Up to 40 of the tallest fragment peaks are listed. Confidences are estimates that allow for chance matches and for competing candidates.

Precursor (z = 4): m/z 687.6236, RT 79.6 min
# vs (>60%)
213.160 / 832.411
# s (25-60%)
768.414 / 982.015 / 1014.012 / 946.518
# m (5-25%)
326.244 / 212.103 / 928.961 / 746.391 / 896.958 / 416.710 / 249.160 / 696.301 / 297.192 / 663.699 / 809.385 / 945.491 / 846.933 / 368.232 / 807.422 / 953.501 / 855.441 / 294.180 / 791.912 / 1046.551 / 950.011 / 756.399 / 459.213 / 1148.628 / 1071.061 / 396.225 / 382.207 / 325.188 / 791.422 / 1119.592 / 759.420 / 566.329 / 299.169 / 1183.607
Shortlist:
1) LVLAGGPLGIM(ox)QAVLDHTIPYLHM(ox)R: secure
PTMs: oxidation on M11 and oxidation on M24; Backbone bonds with an ion: 12 of 24; Protein: Isovaleryl-CoA dehydrogenase, mitochondrial (IVD, Q3SZI8); Protein's organism: Bos taurus; Observed mass: 2746.465 Da; Residues the ladder does not order: L1-V2, A4-G6, P7-L8, G9-I10, A13-D16, P20-L22, H23-R25
Fragment ions:
mz,ion
212.103,int(GGP)
213.160,b2
299.169,int(QAV)
325.188,int(GGPL)
326.244,b3
416.710,y6^2+
459.213,y3
746.391,y19^3+
759.420,y13-CH4SO^2+
768.414,y6-CH4SO
791.422,y13^2+
832.411,y6
846.933,y14-NH3^2+
855.441,y14^2+
896.958,y15-CH4SO^2+
928.961,y15^2+
945.491,y7
982.015,y17-CH4SO^2+
1014.012,y17^2+
1046.551,y8
1183.607,y9

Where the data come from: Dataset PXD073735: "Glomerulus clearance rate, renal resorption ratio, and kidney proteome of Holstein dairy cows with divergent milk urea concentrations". The specimen is from Bos taurus. Proteins were proteolysed with trypsin. Spectra from Q Exactive HF.